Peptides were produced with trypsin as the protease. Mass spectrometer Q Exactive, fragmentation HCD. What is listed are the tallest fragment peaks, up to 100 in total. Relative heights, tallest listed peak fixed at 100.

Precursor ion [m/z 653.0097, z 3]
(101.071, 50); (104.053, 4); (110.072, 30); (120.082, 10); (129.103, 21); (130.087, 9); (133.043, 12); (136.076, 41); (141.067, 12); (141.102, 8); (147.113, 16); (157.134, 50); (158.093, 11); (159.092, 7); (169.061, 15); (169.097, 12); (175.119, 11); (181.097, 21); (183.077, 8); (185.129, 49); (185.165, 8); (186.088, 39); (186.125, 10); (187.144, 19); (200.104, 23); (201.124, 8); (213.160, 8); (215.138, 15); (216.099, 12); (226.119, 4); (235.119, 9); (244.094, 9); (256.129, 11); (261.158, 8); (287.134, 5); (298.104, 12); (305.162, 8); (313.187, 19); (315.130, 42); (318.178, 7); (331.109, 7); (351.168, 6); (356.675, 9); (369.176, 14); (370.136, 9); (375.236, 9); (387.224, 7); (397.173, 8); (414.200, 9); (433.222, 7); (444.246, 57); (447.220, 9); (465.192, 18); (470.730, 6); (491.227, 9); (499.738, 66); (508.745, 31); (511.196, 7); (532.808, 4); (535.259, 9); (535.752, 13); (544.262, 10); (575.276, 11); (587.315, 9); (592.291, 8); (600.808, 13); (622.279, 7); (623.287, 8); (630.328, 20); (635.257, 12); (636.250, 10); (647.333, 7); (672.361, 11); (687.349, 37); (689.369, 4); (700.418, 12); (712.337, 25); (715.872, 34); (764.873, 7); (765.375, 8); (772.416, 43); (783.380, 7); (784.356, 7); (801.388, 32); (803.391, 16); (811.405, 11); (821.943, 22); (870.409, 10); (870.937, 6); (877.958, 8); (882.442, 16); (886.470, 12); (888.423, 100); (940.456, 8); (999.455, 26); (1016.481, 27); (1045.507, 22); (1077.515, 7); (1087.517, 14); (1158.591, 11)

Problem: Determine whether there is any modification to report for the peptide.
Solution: Yes, list carbamidomethylation on K7.

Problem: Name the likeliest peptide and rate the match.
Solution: ANEVISK(cam)LYAVHQEGNK (highly likely)

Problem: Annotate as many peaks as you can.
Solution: y1 = 147.11 | y2 = 261.16 | y3 = 318.18 | y4 = 447.22 | y5 = 575.28 | y6 = 712.34 | y6++ = 356.68 | y7 = 811.41 | y8 = 882.44 | y9 = 1045.51 | y10 = 1158.59 | y11++ = 672.36 | y12++ = 715.87 | y13++ = 772.42 | y14++ = 821.94 | y15++ = 886.47 | b2 = 186.09 | b3 = 315.13 | b4 = 414.20 | y1-H2O = 129.10 | y1-NH3 = 130.09 | y15-NH3++ = 877.96 | b2-NH3 = 169.06 | b3-NH3 = 298.10 | b4-NH3 = 397.17 | a2 = 158.09 | a3 = 287.13 | precursor-NH3+++ = 647.33 | imm. Q = 101.07 | imm. H = 110.07 | imm. Y = 136.08

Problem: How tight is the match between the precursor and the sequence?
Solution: The theoretical m/z is 653.0094, which gives an error of +0.4 ppm.

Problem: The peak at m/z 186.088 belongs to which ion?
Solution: The signal at m/z 186.088 corresponds to b2, namely the first 2 residues (AN), charge 1+.